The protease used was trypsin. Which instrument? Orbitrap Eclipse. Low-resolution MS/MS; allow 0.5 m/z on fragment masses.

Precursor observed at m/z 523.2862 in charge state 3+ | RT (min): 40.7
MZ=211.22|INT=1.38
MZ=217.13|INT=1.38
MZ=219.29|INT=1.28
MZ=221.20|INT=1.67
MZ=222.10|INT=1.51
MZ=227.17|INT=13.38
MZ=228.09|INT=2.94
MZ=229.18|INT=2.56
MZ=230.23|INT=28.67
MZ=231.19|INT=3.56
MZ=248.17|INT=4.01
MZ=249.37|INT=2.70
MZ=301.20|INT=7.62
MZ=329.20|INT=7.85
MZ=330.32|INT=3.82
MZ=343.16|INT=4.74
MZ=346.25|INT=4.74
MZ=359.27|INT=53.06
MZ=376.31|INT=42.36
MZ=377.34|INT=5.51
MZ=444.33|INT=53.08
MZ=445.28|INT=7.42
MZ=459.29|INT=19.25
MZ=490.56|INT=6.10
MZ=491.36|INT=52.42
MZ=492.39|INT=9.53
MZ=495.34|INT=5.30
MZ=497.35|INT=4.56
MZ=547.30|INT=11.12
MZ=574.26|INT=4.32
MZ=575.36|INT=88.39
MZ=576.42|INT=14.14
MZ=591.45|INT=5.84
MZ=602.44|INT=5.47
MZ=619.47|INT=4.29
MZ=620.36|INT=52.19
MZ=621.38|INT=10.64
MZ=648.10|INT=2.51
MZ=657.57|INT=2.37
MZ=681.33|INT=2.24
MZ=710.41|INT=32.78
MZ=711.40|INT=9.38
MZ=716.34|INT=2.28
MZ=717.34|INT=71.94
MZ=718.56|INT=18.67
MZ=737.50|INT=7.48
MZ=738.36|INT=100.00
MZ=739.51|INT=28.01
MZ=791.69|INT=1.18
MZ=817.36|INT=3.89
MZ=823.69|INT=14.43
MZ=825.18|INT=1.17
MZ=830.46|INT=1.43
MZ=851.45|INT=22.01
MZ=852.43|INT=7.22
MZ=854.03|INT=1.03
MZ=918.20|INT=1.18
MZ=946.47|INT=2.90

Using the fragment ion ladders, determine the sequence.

A precursor at m/z 523.2862 with charge 3+ means a neutral mass of 1566.837 Da.

y series read C-terminus first; origin at water plus a proton (19.018):
y1 376.31: +357.29 = K(+229.16)
y2 491.36: +115.05 = D
y3 620.36: +129.00 = E
y4 717.34: +96.98 = P
y5 830.46: +113.12 = L/I
Delta (MH+ - last y): 737.38 = unidentified residues

b series (read from the N-terminus; start 1.007, a proton):
b1 329.20: +328.19 = V with the terminal +229.16
b2 444.33: +115.13 = D
b3 575.36: +131.03 = M
b4 738.36: +163.00 = Y
b5 851.45: +113.09 = L/I

The peptide matched here is (tmt)-VDMYLPEDK(tmt); its mass is calculated as 1566.837 Da. The masses do not tell L from I, so that choice is not read from the ladders.

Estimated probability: 99%
Labelled peaks:
ion	m/z
a1	301.20
b1	329.20
y4++	359.27
y1	376.31
y1 M+1	377.34
b2	444.33
b2 M+1	445.28
y2	491.36
y2 M+1	492.39
y6++	497.35
a3	547.30
b3	575.36
b3 M+1	576.42
y3-H2O	602.44
y3	620.36
y3 M+1	621.38
y4	717.34
b4	738.36
b4 M+1	739.51
y5	830.46
b5	851.45
b5 M+1	852.43